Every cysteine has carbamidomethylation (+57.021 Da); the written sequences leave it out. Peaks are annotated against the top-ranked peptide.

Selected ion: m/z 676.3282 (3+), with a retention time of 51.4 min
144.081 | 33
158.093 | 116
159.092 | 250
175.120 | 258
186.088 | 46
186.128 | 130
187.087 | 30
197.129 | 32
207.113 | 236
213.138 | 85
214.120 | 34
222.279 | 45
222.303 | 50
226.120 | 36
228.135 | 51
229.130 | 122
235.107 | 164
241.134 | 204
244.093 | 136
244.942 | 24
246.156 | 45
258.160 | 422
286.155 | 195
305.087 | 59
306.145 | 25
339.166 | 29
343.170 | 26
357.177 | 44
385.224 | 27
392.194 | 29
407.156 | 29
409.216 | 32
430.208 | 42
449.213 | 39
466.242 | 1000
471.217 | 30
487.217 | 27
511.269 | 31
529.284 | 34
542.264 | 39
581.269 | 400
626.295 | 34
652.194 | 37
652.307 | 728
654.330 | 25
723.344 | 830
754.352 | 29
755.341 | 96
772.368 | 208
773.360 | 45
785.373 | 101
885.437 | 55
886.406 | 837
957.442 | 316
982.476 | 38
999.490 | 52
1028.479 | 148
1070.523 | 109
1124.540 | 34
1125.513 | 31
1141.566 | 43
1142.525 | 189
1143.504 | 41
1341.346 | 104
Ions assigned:
158.093: y1-NH3
159.092: imm W
175.120: y1
186.088: internal NA
207.113: internal AY-CO
214.120: internal VN
228.135: internal LN
229.130: y2-NH3
235.107: internal AY
244.093: internal NE
246.156: y2
258.160: a2
286.155: b2
306.145: internal AAY
339.166: internal NEL-H2O
357.177: internal NEL
392.194: y3-NH3
407.156: internal ADGY
409.216: y3
430.208: b4
449.213: y4-NH3
466.242: y4
471.217: internal NELN
511.269: b5-H2O
529.284: b5
581.269: y5
626.295: b6-NH3
652.307: y6
723.344: y7
754.352: b7-H2O
755.341: b7-NH3
772.368: b7
885.437: b8
886.406: y8
957.442: y9
999.490: b9
1028.479: y10
1070.523: b10
1124.540: b11-NH3
1141.566: b11
1142.525: y11
Proposed peptides:
1. WVGSVNELNAAYAADGYAR | 99%
Share of listed intensity explained: 86% | Species: Sordaria macrospora | Stretches of unproven order: W1-V2, G3-S4, N6-E7

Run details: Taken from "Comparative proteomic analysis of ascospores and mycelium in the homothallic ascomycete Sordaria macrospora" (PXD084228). Source species: Sordaria macrospora. Sample conditions: genotype: wild type; medium: SWG medium. The enzyme used for digestion was trypsin. Measured on Q Exactive HF (HCD).